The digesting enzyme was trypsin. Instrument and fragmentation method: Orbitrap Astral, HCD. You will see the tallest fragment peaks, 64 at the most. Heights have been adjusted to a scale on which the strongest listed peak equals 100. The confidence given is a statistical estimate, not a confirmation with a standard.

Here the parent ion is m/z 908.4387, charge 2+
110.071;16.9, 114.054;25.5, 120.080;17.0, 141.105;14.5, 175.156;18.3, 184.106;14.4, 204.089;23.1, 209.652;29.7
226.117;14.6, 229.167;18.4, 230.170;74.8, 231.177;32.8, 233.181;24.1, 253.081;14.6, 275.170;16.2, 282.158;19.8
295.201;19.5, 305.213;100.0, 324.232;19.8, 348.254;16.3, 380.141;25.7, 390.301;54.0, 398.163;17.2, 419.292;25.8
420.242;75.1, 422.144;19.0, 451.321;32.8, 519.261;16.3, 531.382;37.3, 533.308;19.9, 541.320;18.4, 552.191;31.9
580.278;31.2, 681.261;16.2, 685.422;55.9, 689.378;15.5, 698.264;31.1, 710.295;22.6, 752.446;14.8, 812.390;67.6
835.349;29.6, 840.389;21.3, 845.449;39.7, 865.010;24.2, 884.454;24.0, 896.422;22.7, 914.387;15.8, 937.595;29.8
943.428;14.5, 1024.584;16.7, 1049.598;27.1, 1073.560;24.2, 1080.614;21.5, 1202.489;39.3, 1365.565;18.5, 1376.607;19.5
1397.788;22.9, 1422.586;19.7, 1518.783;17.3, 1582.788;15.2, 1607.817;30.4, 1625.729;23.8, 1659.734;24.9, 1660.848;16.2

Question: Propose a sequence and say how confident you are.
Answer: (tmtpro)-DC(cam)PYMC(cam)AYK(tmtpro) (99%)

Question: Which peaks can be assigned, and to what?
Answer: 305.213: tag ion, 420.242: b1, 812.390: a4, 685.422: y3, 845.449: y4, 1202.489: b7, 451.321: y1, 580.278: b2, 840.389: b4, 1365.565: b8

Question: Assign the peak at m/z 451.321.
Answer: mz=451.321; ion=y1; description=the last residue (K), charge 1+

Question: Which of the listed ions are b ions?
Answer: b1, b2, b4, b7 and b8.

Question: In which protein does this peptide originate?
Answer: Phosphatidylinositol transfer protein alpha isoform (PITPNA, Q00169), residues 186 to 194.